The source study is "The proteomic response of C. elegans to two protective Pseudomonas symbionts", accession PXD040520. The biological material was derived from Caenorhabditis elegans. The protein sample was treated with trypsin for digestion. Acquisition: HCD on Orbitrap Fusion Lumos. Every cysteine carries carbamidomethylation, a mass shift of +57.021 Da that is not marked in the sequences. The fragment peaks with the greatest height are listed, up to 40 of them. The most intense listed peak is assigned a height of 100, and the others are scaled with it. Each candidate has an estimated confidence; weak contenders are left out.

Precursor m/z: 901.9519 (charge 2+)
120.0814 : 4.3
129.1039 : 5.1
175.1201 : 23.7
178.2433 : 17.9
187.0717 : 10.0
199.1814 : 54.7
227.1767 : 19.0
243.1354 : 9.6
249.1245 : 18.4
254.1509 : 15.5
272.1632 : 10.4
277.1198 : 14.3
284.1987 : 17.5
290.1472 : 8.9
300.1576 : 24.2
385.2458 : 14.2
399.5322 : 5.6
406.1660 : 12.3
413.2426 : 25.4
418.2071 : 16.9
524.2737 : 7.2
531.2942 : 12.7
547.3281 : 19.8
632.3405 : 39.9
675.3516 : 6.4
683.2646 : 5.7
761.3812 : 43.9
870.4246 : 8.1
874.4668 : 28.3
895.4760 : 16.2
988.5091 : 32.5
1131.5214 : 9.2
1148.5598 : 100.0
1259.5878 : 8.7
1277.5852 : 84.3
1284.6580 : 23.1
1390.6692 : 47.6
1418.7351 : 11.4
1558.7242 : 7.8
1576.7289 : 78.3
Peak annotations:
- 175.1201: y1
- 290.1472: y2
- 418.2071: y3
- 531.2942: y4
- 632.3405: y5
- 761.3812: y6
- 874.4668: y7
- 988.5091: y8
- 1277.5852: y10
- 1390.6692: y11
- 1576.7289: y13
- 227.1767: b2
- 284.1987: b3
- 413.2426: b4
- 1131.5214: y9-NH3
- 1558.7242: y13-H2O
- 199.1814: a2
- 385.2458: a4
- 187.0717: GE internal
- 243.1354: EL internal
- 300.1576: IGE internal
ID: LIGELECNLETLQDR - 99%
Modifications: only the fixed ones; Monoisotopic mass: 1801.8880 Da; Bonds covered: 12 of 14; Protein: COP9/Signalosome and eIF3 complex-shared subunit 1 (cif-1, Q94261); Measured neutral mass: 1801.889 Da; Residues the ladder does not order: E6-C7